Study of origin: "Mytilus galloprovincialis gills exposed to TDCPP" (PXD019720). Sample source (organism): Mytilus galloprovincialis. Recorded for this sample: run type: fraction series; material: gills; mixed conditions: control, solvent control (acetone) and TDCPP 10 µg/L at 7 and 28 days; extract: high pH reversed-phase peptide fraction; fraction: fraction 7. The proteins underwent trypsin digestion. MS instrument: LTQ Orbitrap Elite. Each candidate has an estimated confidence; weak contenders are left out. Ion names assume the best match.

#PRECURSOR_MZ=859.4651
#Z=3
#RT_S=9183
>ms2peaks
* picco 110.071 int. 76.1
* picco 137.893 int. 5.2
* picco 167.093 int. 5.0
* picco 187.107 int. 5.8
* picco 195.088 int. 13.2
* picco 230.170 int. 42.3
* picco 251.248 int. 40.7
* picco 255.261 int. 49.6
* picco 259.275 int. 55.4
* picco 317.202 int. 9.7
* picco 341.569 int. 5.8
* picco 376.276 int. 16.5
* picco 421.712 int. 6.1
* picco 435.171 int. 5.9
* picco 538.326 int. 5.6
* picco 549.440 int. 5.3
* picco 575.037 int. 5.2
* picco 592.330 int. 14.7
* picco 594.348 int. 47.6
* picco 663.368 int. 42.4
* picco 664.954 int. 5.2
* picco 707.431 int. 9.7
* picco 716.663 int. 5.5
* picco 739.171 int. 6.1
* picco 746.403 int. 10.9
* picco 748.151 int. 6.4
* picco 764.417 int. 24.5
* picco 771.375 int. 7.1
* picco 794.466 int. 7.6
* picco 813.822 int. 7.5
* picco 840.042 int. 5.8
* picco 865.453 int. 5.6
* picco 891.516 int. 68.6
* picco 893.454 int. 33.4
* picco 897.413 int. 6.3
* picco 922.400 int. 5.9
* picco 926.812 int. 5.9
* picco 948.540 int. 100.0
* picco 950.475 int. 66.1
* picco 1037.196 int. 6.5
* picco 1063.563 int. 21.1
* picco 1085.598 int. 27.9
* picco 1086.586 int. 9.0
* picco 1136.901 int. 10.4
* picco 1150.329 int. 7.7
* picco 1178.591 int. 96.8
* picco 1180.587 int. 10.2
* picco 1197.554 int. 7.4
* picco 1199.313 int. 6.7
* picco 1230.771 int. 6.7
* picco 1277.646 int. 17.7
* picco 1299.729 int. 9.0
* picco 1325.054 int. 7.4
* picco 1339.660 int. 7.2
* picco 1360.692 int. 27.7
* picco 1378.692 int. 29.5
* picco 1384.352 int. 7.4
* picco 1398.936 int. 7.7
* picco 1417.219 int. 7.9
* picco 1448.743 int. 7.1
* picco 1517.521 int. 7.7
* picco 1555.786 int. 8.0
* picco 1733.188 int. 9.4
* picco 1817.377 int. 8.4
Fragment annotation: immonium H at 110.071, internal HG-CO at 167.093, internal HG at 195.088, tag ion at 230.170, b1 at 317.202, y1 at 376.276, b4 at 592.330, y3 at 594.348, b5 at 663.368, y4 at 707.431, b6-H2O at 746.403, b6 at 764.417, y5 at 794.466, y6 at 891.516, b7 at 893.454, y7 at 948.540, b8 at 950.475, b9 at 1063.563, y8 at 1085.598, b10 at 1178.591, b11 at 1277.646, y10 at 1299.729, b12-H2O at 1360.692, b12 at 1378.692
Top hit: [+229.1629]-SFGAATEGIDVTIHGPSISMK[+229.1629]
ID confidence: 99%
PTMs: a TMT 6/10/11-plex tag on the N-terminus and a TMT 6/10/11-plex tag on K21
Molecular formula: C108[13C]8H188N26[15N]2O35S
Calculated mass: 2575.3722 Da
Error: +0.5 ppm
Matched intensity: 67%
Bonds covered: 17 of 20
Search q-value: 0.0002
Protein: Kinesin-like protein 6 (MGAL_10B076304, A0A8B6FW02)
Location: 462-482
Species: Mytilus galloprovincialis
Precursor neutral mass: 2575.373 Da